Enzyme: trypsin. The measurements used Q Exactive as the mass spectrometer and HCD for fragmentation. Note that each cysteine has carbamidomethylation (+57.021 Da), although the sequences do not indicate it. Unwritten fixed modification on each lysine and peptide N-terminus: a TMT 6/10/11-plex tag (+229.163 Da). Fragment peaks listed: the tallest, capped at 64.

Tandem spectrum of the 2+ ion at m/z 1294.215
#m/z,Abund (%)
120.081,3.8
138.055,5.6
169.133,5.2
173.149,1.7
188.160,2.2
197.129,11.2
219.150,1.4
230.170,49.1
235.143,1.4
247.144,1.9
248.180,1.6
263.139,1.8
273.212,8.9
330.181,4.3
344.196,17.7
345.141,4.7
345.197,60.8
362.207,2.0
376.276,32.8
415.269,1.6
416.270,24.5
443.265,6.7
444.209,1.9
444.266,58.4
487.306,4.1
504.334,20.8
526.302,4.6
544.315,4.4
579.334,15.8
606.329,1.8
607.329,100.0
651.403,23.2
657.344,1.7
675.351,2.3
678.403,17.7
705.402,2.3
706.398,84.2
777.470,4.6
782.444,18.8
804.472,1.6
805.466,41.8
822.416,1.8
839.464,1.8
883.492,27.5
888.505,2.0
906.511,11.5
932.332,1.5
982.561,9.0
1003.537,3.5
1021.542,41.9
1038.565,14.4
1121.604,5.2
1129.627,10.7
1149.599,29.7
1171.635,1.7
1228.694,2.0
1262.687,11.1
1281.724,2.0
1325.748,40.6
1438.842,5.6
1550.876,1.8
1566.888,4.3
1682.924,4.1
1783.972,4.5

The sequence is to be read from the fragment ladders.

Precursor record: m/z 1294.215 | charge 2+ | neutral mass 2586.415 Da.

From the C-terminus, the y series, with water plus one proton (19.018) as its origin:
y1 376.276: +357.258 = K(+229.16)
y2 504.334: +128.058 = Q
y3 651.403: +147.069 = F
y4 782.444: +131.041 = M
y5 883.492: +101.048 = T
y6 982.561: +99.069 = V
y7 1129.627: +147.066 = F
y8 1228.694: +99.067 = V
y9 1325.748: +97.054 = P
y10 1438.842: +113.094 = L/I
y11 1566.888: +128.046 = Q
Last y -> MH+ (whole peptide): 1020.53 = a gap that this step does not resolve

b series read N-terminus first; origin at a proton (1.007):
b1 345.197: +344.190 = D with the terminal +229.16
b2 444.266: +99.069 = V
b3 607.329: +163.063 = Y
b4 706.398: +99.069 = V
b5 805.466: +99.068 = V
b6 906.511: +101.045 = T
b7 1021.542: +115.031 = D
b8 1149.599: +128.057 = Q
b9 1262.687: +113.088 = L/I

Assigned peptide DVYVVTDQIPVFVTMFQK, theoretical mass 2586.417 Da. These steps cannot tell L from I.

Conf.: 99%
Peak labels: {"imm(F)": 120.081, "int. PV-CO": 169.133, "int. PV": 197.129, "int. VF-CO": 219.150, "cleaved tag": 230.170, "int. VY-CO": 235.143, "int. VF": 247.144, "int. VY": 263.139, "int. PVF": 344.196, "int. TDQ": 345.141, "b1": 345.197, "int. VYV": 362.207, "y1": 376.276, "a2": 416.270, "int. PVFV": 443.265, "int. VTDQ": 444.209, "b2": 444.266, "y2-NH3": 487.306, "y2": 504.334, "int. PVFVT": 544.315, "a3": 579.334, "b3": 607.329, "y3": 651.403, "int. PVFVTM": 675.351, "a4": 678.403, "b4": 706.398, "a5": 777.470, "y4": 782.444, "b5": 805.466, "y5": 883.492, "b6-H2O": 888.505, "b6": 906.511, "y6": 982.561, "b7-H2O": 1003.537, "b7": 1021.542, "a8": 1121.604, "y7": 1129.627, "b8": 1149.599, "y8": 1228.694, "b9": 1262.687, "y9": 1325.748, "y10": 1438.842, "y11": 1566.888}